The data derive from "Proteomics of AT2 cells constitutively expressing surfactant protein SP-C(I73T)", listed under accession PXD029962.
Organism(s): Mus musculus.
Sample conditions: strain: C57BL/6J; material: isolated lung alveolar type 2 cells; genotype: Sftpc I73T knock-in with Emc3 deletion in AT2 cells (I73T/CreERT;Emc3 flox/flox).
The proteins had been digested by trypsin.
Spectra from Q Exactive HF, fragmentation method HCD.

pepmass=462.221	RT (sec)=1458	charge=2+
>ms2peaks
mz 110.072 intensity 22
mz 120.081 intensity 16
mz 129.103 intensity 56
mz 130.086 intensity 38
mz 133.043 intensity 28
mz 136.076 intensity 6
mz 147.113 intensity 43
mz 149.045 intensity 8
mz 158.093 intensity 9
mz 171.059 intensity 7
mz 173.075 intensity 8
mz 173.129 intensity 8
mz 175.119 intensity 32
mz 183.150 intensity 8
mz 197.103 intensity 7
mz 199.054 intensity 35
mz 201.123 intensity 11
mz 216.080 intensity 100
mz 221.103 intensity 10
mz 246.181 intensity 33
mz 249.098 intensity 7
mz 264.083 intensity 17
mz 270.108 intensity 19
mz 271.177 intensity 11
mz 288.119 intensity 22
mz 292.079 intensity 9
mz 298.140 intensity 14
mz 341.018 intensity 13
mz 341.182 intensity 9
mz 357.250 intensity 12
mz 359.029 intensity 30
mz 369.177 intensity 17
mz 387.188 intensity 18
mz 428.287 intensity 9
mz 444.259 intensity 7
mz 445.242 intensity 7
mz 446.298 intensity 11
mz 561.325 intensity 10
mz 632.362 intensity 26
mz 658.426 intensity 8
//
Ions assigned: 147.11 -> y1 +K, 246.18 -> y2 +V, 446.30 -> y4 +TV, 561.33 -> y5 +D, 632.36 -> y6 +A, 292.08 -> b2 +C(+57.02)M, 129.10 -> y1-H2O, 130.09 -> y1-NH3, 428.29 -> y4-H2O, 133.04 -> a1, 264.08 -> a2, 270.11 -> internal-ADT-H2O, 288.12 -> internal-ADT, 387.19 -> internal-ADTV
Potential peptides:
1. C(+57.02)MADTVVK (0.99)
Modified residues: carbamidomethylation on C1
Theoretical neutral mass: 922.4252 Da
Backbone bonds with an ion: 5 of 7
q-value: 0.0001
Protein's organism: Mus musculus
Residues the ladder does not order: C1-M2, T5-V6